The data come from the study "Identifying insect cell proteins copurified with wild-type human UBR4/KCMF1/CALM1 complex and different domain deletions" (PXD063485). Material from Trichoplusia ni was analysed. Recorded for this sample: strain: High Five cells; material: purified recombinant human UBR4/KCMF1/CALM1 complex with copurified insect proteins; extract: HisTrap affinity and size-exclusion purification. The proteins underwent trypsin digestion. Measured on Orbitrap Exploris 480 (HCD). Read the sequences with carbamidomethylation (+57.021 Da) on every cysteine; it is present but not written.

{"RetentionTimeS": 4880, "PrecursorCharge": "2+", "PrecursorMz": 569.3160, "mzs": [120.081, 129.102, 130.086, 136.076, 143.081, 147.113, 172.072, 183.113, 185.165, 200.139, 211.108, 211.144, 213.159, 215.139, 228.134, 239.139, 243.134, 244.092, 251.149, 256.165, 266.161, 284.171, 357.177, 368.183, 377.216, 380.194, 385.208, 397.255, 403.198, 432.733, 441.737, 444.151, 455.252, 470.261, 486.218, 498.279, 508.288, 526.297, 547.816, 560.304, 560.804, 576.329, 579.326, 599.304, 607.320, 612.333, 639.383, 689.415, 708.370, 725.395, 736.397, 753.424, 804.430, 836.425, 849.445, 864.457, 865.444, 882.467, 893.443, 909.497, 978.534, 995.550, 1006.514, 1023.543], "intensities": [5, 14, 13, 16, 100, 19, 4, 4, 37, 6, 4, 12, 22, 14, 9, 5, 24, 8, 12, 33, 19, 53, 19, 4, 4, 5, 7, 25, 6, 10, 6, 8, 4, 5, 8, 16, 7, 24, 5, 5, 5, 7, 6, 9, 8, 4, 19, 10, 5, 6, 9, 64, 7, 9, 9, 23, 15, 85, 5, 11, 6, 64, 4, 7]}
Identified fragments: 147.113 -> y1 +K, 284.171 -> y2 +H, 397.255 -> y3 +L, 526.297 -> y4 +E, 639.383 -> y5 +I, 753.424 -> y6 +N, 377.216 -> y6^2, 882.467 -> y7 +E, 441.737 -> y7^2, 995.550 -> y8 +L, 498.279 -> y8^2, 143.081 -> b1 +[+43.0058]-V, 256.165 -> b2 +L, 385.208 -> b3 +E, 612.333 -> b5 +NI, 129.102 -> y1-H2O, 130.086 -> y1-NH3, 266.161 -> y2-H2O, 508.288 -> y4-H2O, 736.397 -> y6-NH3, 864.457 -> y7-H2O, 865.444 -> y7-NH3, 432.733 -> y7-H2O^2, 560.804 -> parent-NH3^2, 200.139 -> internal NI-CO, 215.139 -> internal LE-CO, 228.134 -> internal NI, 243.134 -> internal LE, 244.092 -> internal EN, 251.149 -> internal LH, 357.177 -> internal LEN, 380.194 -> internal ELH, 470.261 -> internal LENI, 486.218 -> internal ENIE
Sequences that fit:
- [+43.0058]-VLENIELHK [0.85]
PTMs: carbamylation on the N-terminus; Chemical formula: C50H84N14O16; Backbone bonds with an ion: 8 of 8; From protein: Eukaryotic translation initiation factor 3 subunit L (LOC113496841, A0A7E5VUJ5); Position in protein: 264-272; Species: Trichoplusia ni; Order taken from the database: none